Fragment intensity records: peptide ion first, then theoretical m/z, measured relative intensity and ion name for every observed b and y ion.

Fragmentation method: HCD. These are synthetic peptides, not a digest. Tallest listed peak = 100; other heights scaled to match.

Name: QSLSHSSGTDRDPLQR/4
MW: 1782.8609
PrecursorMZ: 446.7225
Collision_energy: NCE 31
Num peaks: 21
175.119 14 y1
216.098 2 b2
257.161 2 y4++
277.140 3 b5++
303.178 8 y2
392.725 14 y6++
416.262 2 y3
450.238 9 y7++
456.892 44 y12+++
485.903 76 y13+++
500.762 8 y8++
513.314 59 y4
523.597 19 y14+++
529.273 30 y9++
537.257 2 b15+++
552.608 20 y15+++
553.273 9 b5
572.789 42 y10++
616.305 100 y11++
684.834 13 y12++
728.350 15 y13++

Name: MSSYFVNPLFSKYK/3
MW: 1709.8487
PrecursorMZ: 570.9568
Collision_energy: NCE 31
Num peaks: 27
147.113 12 y1
219.080 37 b2
306.112 6 b3
310.176 16 y2
336.689 3 y5++
393.231 1 y6++
438.271 9 y3
441.758 40 y7++
469.175 5 b4
498.779 17 y8++
525.303 30 y4
548.313 10 y9++
616.244 11 b5
621.848 30 y10++
672.372 84 y5
703.379 19 y11++
715.312 4 b6
746.895 25 y12++
785.456 18 y6
790.411 36 y13++
829.355 10 b7
882.508 100 y7
926.408 1 b8
996.551 60 y8
1095.620 29 y9
1242.688 16 y10
1405.751 2 y11

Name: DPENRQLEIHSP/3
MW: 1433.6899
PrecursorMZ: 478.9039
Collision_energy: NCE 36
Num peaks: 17
116.071 100 y1
203.103 61 y2
213.087 19 b2
340.162 11 y3
342.130 5 b3
370.670 5 b6++
453.246 4 y4
490.270 8 y8++
491.733 5 b8++
547.291 5 y9++
582.288 6 y5
611.812 12 y10++
616.805 3 b10++
740.332 4 b6
853.416 4 b7
982.459 12 b8
1095.543 5 b9

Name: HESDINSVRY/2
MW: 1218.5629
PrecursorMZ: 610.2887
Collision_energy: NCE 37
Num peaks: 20
182.081 3 y1
267.109 100 b2
291.630 1 b5++
338.182 8 y2
348.651 1 b6++
354.141 5 b3
392.167 1 b7++
437.251 6 y3
469.168 18 b4
519.752 6 b9++
524.283 9 y4
582.252 5 b5
638.326 16 y5
696.295 4 b6
751.410 63 y6
783.327 3 b7
866.437 14 y7
882.395 1 b8
953.469 91 y8
1082.511 73 y9

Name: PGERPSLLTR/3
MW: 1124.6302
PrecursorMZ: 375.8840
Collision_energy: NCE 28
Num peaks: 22
155.081 1 b2
175.119 3 y1
195.129 1 y3++
220.616 1 b4++
276.167 2 y2
284.124 1 b3
312.659 1 b6++
343.713 1 y6++
369.201 1 b7++
389.251 4 y3
421.764 3 y7++
425.743 1 b8++
440.225 1 b4
476.267 1 b9++
486.285 7 y8++
502.335 1 y4
514.796 100 y9++
589.367 1 y5
624.310 1 b6
686.420 3 y6
737.394 1 b7
850.478 1 b8

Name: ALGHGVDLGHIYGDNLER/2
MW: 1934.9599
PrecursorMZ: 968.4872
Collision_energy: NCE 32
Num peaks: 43
175.119 43 y1
185.128 5 b2
304.162 9 y2
379.209 48 b4
417.246 8 y3
436.230 49 b5
479.249 3 b10++
531.289 100 y4
535.299 46 b6
558.775 5 y9++
587.286 2 y10++
643.828 5 y11++
646.315 10 y5
650.326 73 b7
701.341 2 y12++
703.337 49 y6
703.347 49 b14++
750.876 3 y13++
760.368 3 b15++
763.410 29 b8
779.386 41 y14++
816.910 3 b16++
820.431 20 b9
847.916 70 y15++
866.400 100 y7
876.427 81 y16++
881.431 5 b17++
932.969 18 y17++
957.490 40 b10
979.484 67 y8
1070.574 28 b11
1116.543 50 y9
1173.565 96 y10
1233.637 14 b12
1286.649 84 y11
1290.659 2 b13
1401.676 73 y12
1405.686 17 b14
1500.744 23 y13
1519.729 4 b15
1557.766 74 y14
1751.846 5 y16
1761.855 5 b17

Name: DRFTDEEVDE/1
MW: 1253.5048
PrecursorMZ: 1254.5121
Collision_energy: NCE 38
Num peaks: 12
148.060 3 y1
263.087 9 y2
272.135 34 b2
362.156 1 y3
419.204 4 b3
520.251 36 b4
635.278 100 b5
764.321 17 b6
893.364 16 b7
992.432 14 b8
1107.459 23 b9
1139.485 18 y9

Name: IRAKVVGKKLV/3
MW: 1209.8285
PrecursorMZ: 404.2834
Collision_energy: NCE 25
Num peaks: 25
118.086 36 y1
231.170 12 y2
235.166 12 b4++
270.192 7 b2
272.694 7 y5++
284.700 82 b5++
322.229 64 y6++
334.234 54 b6++
341.230 3 b3
359.265 29 y3
371.763 25 y7++
426.793 31 b8++
435.810 2 y8++
469.325 94 b4
471.329 6 y9++
487.360 8 y4
490.840 65 b9++
544.382 92 y5
547.382 100 b10++
568.393 52 b5
643.450 47 y6
667.461 7 b6
724.483 4 b7
742.519 5 y7
852.578 10 b8